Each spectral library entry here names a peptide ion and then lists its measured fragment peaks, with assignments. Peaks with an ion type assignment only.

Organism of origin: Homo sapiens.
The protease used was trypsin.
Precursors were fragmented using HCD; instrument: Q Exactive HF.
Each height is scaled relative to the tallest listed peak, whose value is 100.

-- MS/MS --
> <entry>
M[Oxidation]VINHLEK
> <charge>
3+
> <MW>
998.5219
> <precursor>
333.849
m/z|Relative intensity|assignment
110.072|40.5|immonium H
129.103|65.9|y1-H2O
130.087|56.9|y1-NH3
147.113|100.0|y1
183.114|6.5|b2-CH4SO
219.117|12.2|a2
258.146|18.4|y2-H2O
276.156|10.5|y2
312.516|19.6|parent-CH4SO^3+
320.676|11.8|y5^2+
368.705|6.2|y6-NH3^2+
377.220|7.6|y6^2+
389.242|12.6|y3
410.239|11.7|b4-CH4SO
526.300|5.6|y4
547.301|8.6|b5-CH4SO
640.344|11.5|y5
Reliability: firm, 99%